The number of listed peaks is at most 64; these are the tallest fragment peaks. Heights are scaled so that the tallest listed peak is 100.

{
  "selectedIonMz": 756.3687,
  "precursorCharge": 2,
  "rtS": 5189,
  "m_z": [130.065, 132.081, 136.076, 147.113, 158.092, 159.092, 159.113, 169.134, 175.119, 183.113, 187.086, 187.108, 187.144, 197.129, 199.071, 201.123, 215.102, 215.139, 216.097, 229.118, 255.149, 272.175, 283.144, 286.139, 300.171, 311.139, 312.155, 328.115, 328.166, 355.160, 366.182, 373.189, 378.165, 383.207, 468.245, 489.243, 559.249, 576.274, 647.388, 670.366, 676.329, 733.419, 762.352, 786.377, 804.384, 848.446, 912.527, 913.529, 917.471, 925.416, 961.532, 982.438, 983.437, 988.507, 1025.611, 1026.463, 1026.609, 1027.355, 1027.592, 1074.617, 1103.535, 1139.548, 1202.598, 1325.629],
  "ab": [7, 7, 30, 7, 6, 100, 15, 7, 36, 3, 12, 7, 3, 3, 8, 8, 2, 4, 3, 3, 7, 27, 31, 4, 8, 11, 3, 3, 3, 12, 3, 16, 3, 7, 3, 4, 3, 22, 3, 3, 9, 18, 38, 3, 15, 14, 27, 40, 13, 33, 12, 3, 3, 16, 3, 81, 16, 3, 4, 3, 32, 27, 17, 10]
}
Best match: SVWITYWSQADR - near certain
Monoisotopic mass: 1510.7205 Da; Precursor error: +1.6 ppm; Explained intensity: 54%; Cleavages seen: 8 of 11; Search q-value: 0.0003; Protein's organism: Cajanus cajan; Neutral mass: 1510.723 Da
Ion assignments: 159.092 is imm. W | 1026.463 is y8 | 762.352 is y6 | 175.119 is y1 | 925.416 is y7 | 136.076 is imm. Y | 272.175 is internal WI-CO | 1139.548 is y9 | 576.274 is y5 | 373.189 is b3 | 159.113 is a2 | 1325.629 is y10 | 300.171 is internal WI | 187.108 is b2 | 158.092 is y1-NH3 | 215.139 is internal IT | 489.243 is y4 | 197.129 is internal IT-H2O | 559.249 is y5-NH3 | 187.144 is internal IT-CO | 216.097 is internal SQ

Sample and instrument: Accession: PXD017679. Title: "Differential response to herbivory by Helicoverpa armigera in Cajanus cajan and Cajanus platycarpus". The origin of the sample is Cajanus cajan. The sample: material: leaf. The enzyme used for digestion was trypsin. What were the spectra measured on? Q Exactive HF.